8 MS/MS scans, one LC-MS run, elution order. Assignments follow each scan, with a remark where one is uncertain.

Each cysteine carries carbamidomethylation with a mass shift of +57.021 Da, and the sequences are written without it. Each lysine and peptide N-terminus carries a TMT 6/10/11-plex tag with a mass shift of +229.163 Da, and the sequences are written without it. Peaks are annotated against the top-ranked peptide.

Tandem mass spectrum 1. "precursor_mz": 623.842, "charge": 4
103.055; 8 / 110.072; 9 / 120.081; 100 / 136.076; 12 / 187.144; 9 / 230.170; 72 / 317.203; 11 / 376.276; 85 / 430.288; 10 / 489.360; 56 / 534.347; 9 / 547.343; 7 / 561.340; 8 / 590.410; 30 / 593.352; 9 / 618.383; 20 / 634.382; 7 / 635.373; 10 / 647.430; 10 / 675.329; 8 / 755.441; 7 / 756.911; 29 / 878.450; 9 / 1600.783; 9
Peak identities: y1 +K = 376.276; y2 +L = 489.360; y3 +T = 590.410; b1 +S = 317.203; b2 +I = 430.288; b3 +Y = 593.352; b6²⁺ +GNK = 561.340; b9²⁺ +FED = 756.911; b11²⁺ +EN = 878.450; internal KFE = 634.382; immonium F = 120.081; immonium Y = 136.076; whole tag = 230.170
ID: SIYGNKFEDENFTLK 0.99
Modifications: only the fixed ones
Share of listed intensity explained: 80%
Cleavages seen: 9 of 14
Taxon: Danio rerio
Observed mass: 2491.339 Da
Residues the ladder does not order: G4-K6, F7-D9, E10-N11

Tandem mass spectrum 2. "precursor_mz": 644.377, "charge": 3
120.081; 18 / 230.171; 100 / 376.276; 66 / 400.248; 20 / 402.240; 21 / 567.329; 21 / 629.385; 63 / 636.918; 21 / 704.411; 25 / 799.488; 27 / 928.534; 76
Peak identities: y1 +K = 376.276; y4 +AEQ = 704.411; b4 = 629.385; b6 +LG = 799.488; b7 +E = 928.534; whole tag = 230.171
ID: SLQALGEVISAEQK 0.90
Modifications: only the fixed ones
Share of listed intensity explained: 78%
Cleavages seen: 5 of 13
Taxon: Danio rerio
Observed mass: 1930.109 Da
Residues the ladder does not order: S1-A4, L5-G6, V8-S10, A11-Q13

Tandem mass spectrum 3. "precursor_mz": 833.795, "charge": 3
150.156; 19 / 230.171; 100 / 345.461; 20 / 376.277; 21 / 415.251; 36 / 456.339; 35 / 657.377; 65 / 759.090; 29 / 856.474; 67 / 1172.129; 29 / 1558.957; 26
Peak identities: y1 +K = 376.277; b2 +AN = 415.251; b4 +LE = 657.377; b6 +AQ = 856.474; whole tag = 230.171
ID: ANLEAQIAEAEERGELAVK 0.60; or anything else 0.40
Observed mass: 2498.363 Da

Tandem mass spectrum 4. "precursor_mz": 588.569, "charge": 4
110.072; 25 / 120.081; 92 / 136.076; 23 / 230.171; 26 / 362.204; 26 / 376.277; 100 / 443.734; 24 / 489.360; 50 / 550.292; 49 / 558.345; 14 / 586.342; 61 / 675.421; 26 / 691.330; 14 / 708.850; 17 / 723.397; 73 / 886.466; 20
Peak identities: y1 +K = 376.277; y2 +I = 489.360; y4 +DA = 675.421; b3 +LNE = 586.342; b4 +H = 723.397; b4²⁺ = 362.204; b5 +Y = 886.466; b5²⁺ = 443.734; b7²⁺ +VN = 550.292; b10²⁺ +TTD = 708.850; a3 = 558.345; immonium H = 110.072; immonium F = 120.081; immonium Y = 136.076; whole tag = 230.171
ID: LNEHYVNTTDFLDAIK 0.99
Modifications: only the fixed ones
Share of listed intensity explained: 98%
Cleavages seen: 8 of 15
Taxon: Danio rerio
Observed mass: 2350.247 Da
Residues the ladder does not order: L1-E3, V6-N7, T8-D10, F11-L12, D13-A14

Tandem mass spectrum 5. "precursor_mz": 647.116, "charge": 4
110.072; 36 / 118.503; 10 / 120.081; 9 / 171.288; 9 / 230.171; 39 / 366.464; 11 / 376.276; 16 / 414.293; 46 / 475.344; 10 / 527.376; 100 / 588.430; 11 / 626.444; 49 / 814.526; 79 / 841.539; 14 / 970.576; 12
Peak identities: y1 +K = 376.276; y2 +V = 475.344; y3 +L = 588.430; y5 +PE = 814.526; b2 +LA = 414.293; b3 +L = 527.376; b4 +V = 626.444; b7 +TGG = 841.539; b8 +E = 970.576; immonium H = 110.072; immonium F = 120.081; whole tag = 230.171
ID: LALVTGGEITSTFDHPELVK 0.90
Modifications: only the fixed ones
Share of listed intensity explained: 93%
Cleavages seen: 9 of 19
Taxon: Danio rerio
Observed mass: 2584.435 Da
Residues the ladder does not order: L1-A2, T5-G7, I9-H15, P16-E17

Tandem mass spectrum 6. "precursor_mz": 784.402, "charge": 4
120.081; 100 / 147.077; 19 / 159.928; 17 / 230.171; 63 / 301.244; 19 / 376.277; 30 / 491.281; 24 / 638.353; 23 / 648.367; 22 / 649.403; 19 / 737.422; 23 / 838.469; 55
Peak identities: y1 +K = 376.277; b3 +GFG = 491.281; b4 +F = 638.353; b5 +V = 737.422; b6 +T = 838.469; immonium F = 120.081; whole tag = 230.171
ID: GFGFVTFENPEDAKDAMAAMNGK 0.60; or anything else 0.40
Observed mass: 3133.579 Da

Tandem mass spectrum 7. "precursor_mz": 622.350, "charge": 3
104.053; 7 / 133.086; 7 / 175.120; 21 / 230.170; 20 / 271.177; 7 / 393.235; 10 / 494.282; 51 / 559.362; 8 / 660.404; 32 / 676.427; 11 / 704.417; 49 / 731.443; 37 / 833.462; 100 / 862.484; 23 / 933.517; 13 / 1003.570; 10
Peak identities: y1 +R = 175.120; y5 = 559.362; y6 +T = 660.404; y7 +A = 731.443; y8 +M = 862.484; y9 +A = 933.517; b1 +Y = 393.235; b2 +T = 494.282; b4 +PL = 704.417; b5 +E = 833.462; b7 +VA = 1003.570; y2-NH3 = 271.177; a4 = 676.427; immonium M = 104.053; whole tag = 230.170
ID: YTPLEVAMATVTALR 0.99
Modifications: only the fixed ones
Share of listed intensity explained: 98%
Cleavages seen: 10 of 14
Taxon: Danio rerio
Observed mass: 1864.028 Da
Residues the ladder does not order: P3-L4, V11-L14

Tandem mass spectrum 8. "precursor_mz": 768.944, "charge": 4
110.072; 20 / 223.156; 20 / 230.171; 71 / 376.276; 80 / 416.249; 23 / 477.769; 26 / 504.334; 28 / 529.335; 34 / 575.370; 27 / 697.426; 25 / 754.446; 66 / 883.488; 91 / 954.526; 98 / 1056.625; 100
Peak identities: y1 +K = 376.276; y2 +Q = 504.334; y3 +A = 575.370; y8 = 1056.625; b1 +W = 416.249; b2 +L = 529.335; b4 +PA = 697.426; b5 +G = 754.446; b6 +E = 883.488; b7 +A = 954.526; immonium H = 110.072; whole tag = 230.171
ID: WLPAGEALLQMITIHLPSPVTAQK 0.90
Modifications: only the fixed ones
Share of listed intensity explained: 94%
Cleavages seen: 10 of 23
Taxon: Danio rerio
Observed mass: 3071.747 Da
Residues the ladder does not order: P3-A4, L8-L16, P17-T21

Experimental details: The biological material was derived from Danio rerio. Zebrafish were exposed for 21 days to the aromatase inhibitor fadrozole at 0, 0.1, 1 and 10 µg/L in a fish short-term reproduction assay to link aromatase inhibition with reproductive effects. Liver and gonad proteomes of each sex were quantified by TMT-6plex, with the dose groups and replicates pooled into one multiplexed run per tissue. Tissue homogenized in urea/thiourea/CHAPS/TEAB; TCEP reduction, iodoacetamide alkylation, overnight trypsin digestion; TMT-6plex labelling and pooling; nanoLC gradient 5–95% acetonitrile, data-dependent acquisition on Q Exactive. Digestion enzyme: trypsin. Instrument of acquisition: Q Exactive.